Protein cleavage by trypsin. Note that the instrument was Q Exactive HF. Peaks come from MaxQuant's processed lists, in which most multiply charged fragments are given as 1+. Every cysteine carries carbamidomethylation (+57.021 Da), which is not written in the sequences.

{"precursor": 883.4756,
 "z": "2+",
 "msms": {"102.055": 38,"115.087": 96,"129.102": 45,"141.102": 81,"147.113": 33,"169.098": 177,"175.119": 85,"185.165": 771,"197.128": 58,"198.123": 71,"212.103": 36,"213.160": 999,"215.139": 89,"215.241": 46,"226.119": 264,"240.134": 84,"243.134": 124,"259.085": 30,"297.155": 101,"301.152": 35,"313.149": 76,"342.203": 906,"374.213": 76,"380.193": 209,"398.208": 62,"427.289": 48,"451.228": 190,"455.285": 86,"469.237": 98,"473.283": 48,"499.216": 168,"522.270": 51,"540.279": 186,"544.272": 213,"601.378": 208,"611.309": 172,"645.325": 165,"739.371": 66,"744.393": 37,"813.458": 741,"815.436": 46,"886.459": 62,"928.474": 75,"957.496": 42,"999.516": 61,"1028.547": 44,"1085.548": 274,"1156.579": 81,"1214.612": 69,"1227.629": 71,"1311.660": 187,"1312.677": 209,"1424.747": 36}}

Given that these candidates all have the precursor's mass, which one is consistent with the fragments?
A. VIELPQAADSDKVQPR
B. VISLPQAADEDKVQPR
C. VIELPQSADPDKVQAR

VIELPQSADPDKVQAR, option C. Matched b and y ions per candidate: 7 for A, 2 for B and 12 for C.

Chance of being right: 0.99
Fragment ions: 102.055 = imm E, 175.119 = y1+, 185.165 = a2+, 198.123 = int(PQ-CO), 213.160 = b2+, 215.139 = int(IE-CO), 226.119 = int(PQ), 243.134 = int(IE), 313.149 = int(PQS), 342.203 = b3+, 374.213 = y3+, 427.289 = a4+, 455.285 = b4+, 473.283 = y4+, 499.216 = int(PQSAD), 601.378 = y5+, 813.458 = y7+, 999.516 = y9+, 1214.612 = y11+, 1311.660 = y12+, 1424.747 = y13+